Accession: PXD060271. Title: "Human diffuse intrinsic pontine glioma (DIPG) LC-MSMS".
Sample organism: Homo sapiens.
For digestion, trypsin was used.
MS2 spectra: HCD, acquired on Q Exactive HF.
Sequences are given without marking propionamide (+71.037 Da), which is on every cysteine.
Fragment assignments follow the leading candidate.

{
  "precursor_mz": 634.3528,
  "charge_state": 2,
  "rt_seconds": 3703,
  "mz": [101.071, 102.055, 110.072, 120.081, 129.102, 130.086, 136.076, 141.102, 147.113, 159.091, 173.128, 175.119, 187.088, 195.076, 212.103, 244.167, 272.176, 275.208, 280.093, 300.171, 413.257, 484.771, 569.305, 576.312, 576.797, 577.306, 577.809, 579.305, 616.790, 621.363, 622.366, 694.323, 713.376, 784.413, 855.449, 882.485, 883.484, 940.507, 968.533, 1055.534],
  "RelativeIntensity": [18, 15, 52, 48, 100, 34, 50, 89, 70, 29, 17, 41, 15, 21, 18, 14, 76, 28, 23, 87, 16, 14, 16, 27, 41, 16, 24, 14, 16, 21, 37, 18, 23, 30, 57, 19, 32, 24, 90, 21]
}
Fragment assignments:
  110.072 imm(H)
  129.102 y1-H2O
  130.086 y1-NH3
  147.113 y1
  159.091 imm(W)
  272.176 a2
  275.208 y2
  300.171 b2
  413.257 b3
  484.771 y8++
  576.312 y4
  577.809 y9++
  713.376 y5
  784.413 y6
  855.449 y7
  968.533 y8
What it could be:
#1 IWLAAHWDKK (99%)
Elemental formula: C62H90N16O13; Backbone bonds with an ion: 8 of 9; Observed mass: 1266.691 Da; Order not fixed by the main ion series: W7-D8